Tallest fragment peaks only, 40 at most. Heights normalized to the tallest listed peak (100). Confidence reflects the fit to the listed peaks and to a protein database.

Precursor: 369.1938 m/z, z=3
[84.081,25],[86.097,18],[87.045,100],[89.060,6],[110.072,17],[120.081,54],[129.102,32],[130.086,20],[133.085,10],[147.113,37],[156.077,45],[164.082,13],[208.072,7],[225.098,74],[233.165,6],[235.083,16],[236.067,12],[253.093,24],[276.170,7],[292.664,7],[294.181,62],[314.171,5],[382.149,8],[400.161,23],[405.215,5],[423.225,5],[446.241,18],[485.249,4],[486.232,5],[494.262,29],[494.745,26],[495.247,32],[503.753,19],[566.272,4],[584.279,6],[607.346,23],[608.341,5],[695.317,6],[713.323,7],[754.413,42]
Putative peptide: VN(deam)HFIAEFK (confidence 0.99)
Error: -0.7 ppm | Share of listed intensity explained: 69% | Cleavages seen: 8 of 8 | Species: Homo sapiens | Precursor neutral mass: 1104.560 Da | Order not fixed by the main ion series: none
What each peak is: 84.08: immonium K-17 | 86.10: immonium L/I | 110.07: immonium H | 120.08: immonium F | 129.10: y_1-18 | 130.09: y_1-17 | 147.11: y_1 | 225.10: internal-N(deam)H-28 | 253.09: internal-N(deam)H | 276.17: y_2-18 | 294.18: y_2 | 314.17: internal-IAE | 400.16: internal-N(deam)HF | 405.22: y_3-18 | 423.23: y_3 | 446.24: y_7^2 | 494.26: y_4 | 494.75: y_8-18^2 | 495.25: y_8-18^2+i | 503.75: y_8^2 | 607.35: y_5 | 754.41: y_6

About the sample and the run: Species sampled: Homo sapiens. The sample: run type: fraction series; strain: Hep3B; material: cells; health: hepatocellular carcinoma; method: Q Exactive, data-dependent LC-MS/MS; fraction: fraction 4. The spectra were recorded with HCD fragmentation.